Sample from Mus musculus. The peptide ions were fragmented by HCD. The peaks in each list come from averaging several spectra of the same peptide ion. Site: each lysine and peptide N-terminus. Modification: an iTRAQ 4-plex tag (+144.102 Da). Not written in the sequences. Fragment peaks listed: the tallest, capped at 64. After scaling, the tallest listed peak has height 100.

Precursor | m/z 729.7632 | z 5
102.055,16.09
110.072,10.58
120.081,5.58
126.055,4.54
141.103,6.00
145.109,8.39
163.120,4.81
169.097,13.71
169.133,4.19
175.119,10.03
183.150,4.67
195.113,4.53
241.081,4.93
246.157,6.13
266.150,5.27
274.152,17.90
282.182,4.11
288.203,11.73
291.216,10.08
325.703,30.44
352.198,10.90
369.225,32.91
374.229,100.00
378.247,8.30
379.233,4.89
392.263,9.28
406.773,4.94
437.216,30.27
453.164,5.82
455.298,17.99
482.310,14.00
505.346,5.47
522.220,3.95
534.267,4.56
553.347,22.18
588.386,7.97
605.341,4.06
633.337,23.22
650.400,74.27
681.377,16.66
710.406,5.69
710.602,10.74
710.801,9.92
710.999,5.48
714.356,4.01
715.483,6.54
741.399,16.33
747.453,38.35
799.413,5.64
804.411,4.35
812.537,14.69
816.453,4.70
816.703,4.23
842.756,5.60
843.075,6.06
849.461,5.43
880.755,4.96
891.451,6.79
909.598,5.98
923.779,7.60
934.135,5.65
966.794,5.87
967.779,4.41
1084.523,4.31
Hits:
  EYPVPSLPTRQS(ph)PLQNHLEDNEEPPALPPR, probability 55%
  EYPVPS(ph)LPTRQSPLQNHLEDNEEPPALPPR, probability 35%
  EYPVPSLPT(ph)RQSPLQNHLEDNEEPPALPPR, probability 5%
Localization is not certain.
Taxon: Mus musculus
Annotated peaks for the leading candidate:
E immonium: 102.055
H immonium: 110.072
int. PA-CO: 141.103
cleaved tag: 145.109
int. PA: 169.097
y1: 175.119
int. PP: 195.113
a1: 246.157
int. PPA: 266.150
b1: 274.152
int. PAL: 282.182
y6²⁺: 325.703
y3-NH3: 352.198
y3: 369.225
y7²⁺: 374.229
int. PPAL: 379.233
b2: 437.216
y4: 482.310
b3: 534.267
y5: 553.347
a4: 605.341
b4: 633.337
y6: 650.400
b12-H3PO4²⁺: 741.399
y7: 747.453
b6-H2O: 799.413
b21³⁺: 880.755
b22³⁺: 923.779
b23³⁺: 966.794